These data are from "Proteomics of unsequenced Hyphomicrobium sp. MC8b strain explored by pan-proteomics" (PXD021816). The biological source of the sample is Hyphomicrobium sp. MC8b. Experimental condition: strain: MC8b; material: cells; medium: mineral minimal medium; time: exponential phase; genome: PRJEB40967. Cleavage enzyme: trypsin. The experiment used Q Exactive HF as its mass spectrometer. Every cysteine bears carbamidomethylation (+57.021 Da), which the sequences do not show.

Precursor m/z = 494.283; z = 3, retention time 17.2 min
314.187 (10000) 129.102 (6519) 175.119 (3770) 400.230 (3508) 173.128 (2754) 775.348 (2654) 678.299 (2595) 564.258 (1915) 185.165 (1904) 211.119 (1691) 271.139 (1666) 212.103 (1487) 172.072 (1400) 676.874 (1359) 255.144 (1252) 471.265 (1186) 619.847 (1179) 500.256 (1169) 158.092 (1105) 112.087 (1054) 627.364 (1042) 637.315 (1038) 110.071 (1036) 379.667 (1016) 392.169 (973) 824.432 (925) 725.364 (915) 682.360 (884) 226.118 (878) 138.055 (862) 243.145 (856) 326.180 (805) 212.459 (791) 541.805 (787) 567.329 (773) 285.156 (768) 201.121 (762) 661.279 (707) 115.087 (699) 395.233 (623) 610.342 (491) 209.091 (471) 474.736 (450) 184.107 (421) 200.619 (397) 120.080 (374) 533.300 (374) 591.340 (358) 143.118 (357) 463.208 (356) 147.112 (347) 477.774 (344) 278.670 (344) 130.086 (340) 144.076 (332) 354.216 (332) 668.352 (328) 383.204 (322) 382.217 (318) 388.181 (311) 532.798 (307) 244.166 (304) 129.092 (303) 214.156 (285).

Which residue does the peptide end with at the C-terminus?
Residue: arginine (R).

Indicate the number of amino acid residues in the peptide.
14 residues long.

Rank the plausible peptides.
{"KNGVQLVDARPAGR": "99%"}

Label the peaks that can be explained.
ion	m/z
y1+	175.119
y4+	400.230
y4++	200.619
y5++	278.670
y6+	627.364
y6++	314.187
y9++	477.774
y10++	541.805
y11++	591.340
y12++	619.847
y13++	676.874
b2+	243.145
y1-NH3+	158.092
y4-H2O+	382.217
y4-NH3+	383.204
y6-NH3+	610.342
y7-NH3+	725.364
y8-NH3+	824.432
y13-NH3++	668.352
b2-NH3+	226.118
b5-H2O++	255.144
b10-NH3++	532.798
int(NG-CO)	144.076
int(NG)	172.072
int(NGV)	271.139
int(GVQ)	285.156
immonium R-NH3	112.087
b10-NH3++ M+1	533.300

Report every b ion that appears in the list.
b2.

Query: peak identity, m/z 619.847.
At m/z 619.847: y12++, corresponding to the last 12 residues (GVQLVDARPAGR), charge 2+.